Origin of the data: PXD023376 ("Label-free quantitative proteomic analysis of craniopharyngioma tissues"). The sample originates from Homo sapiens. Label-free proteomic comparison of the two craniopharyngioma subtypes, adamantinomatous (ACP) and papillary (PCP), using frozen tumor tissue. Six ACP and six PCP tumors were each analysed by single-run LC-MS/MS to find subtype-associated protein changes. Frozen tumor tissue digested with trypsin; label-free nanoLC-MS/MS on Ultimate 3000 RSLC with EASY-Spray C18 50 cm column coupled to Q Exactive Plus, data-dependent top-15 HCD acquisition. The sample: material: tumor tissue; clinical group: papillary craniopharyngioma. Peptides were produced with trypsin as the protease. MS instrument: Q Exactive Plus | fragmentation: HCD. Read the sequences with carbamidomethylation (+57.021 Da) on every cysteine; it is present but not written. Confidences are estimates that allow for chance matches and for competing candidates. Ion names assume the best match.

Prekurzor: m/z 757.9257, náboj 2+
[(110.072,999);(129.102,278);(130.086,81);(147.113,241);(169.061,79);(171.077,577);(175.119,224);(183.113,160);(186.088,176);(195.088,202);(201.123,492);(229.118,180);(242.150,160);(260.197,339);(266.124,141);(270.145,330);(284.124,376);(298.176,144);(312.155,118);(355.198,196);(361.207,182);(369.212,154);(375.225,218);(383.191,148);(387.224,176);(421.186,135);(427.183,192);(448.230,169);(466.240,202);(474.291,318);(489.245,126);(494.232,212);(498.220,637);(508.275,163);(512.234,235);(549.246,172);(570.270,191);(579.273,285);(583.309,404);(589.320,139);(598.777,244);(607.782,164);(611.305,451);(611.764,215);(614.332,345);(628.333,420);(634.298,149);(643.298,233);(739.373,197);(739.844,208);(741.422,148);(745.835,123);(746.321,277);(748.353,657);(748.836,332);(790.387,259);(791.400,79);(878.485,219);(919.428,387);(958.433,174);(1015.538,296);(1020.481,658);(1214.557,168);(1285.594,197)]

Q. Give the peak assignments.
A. H immonium (110.072), y1-H2O (129.102), y1-NH3 (130.086), y1 (147.113), y2 (260.197), b3-H2O (298.176), b4-H2O (369.212), b4 (387.224), y9++ (508.275), y7 (741.422), y8 (878.485), y9 (1015.538)

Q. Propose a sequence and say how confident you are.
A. TTLALHHLSSGHLK, 0.99